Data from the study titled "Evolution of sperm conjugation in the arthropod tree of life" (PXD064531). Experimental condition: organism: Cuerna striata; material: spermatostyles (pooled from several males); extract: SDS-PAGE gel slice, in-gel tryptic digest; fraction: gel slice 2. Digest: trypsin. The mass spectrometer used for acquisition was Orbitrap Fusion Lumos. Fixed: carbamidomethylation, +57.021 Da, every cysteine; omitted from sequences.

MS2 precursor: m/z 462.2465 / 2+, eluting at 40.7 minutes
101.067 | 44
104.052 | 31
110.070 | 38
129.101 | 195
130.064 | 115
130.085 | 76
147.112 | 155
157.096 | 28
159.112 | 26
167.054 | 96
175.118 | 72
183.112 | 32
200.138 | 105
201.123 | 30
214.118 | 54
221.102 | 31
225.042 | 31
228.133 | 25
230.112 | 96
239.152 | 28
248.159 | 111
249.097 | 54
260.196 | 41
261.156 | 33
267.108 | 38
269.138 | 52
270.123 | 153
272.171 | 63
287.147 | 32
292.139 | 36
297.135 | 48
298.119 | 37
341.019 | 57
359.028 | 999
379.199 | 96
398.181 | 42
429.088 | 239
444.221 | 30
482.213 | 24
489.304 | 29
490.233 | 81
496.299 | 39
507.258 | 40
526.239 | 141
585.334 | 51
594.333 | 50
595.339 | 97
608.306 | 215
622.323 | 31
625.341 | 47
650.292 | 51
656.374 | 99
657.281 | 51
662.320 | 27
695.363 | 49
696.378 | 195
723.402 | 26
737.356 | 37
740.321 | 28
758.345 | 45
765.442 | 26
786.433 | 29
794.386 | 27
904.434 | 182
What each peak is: 147.112 -> y1 | 260.196 -> y2 | 489.304 -> y4 | 129.101 -> y1-H2O | 130.085 -> y1-NH3 | 104.052 -> immonium M
Best match: M[Oxidation]SSLTQLK [fairly confident, 90%]
Precursor error: -1.0 ppm
Cleavages seen: 3 of 7
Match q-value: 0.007
Measured neutral mass: 922.478 Da
Residues whose order the peaks leave open: M1-L4, T5-Q6